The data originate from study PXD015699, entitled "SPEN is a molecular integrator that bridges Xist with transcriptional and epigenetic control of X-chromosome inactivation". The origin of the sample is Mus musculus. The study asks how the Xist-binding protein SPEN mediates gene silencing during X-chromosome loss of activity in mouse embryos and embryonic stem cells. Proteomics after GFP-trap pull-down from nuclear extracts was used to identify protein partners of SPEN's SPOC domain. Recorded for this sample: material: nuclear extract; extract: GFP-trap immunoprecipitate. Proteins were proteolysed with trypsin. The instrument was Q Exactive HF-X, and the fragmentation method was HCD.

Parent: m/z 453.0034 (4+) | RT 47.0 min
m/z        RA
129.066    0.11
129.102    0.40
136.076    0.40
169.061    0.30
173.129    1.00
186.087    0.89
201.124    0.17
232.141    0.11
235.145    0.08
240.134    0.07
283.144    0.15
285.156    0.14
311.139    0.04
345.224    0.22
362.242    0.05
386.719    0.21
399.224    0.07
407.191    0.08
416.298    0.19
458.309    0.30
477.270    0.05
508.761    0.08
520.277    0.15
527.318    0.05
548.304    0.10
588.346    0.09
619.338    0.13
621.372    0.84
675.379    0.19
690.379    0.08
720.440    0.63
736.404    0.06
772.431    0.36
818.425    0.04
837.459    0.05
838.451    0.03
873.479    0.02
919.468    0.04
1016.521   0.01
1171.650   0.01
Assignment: TVYFKPSLTPSGDLRK
Probability: 90%
Alternatives: -
Mods: none
Calculated mass: 1807.9832 Da
Precursor mass error: +0.7 ppm
Backbone bonds with an ion: 7 of 15
Measured neutral mass: 1807.984 Da
Stretches of unproven order: T1-V2, Y3-P6, S7-L8, G12-D13, L14-K16
Fragment assignments:
129.102 → y1-H2O
136.076 → Imm-Y
173.129 → a2
201.124 → b2
386.719 → y7++
399.224 → int. PSLT
416.298 → y3
588.346 → y5
675.379 → y6
736.404 → b6
772.431 → y7
873.479 → y8
Another precursor seems to contribute: GQVYILGR, 2+, precursor 453.26. Ions: b2 186.087, y2 232.141, b3 285.156, y3 345.224, y4 458.309, y5 621.372, y6 720.440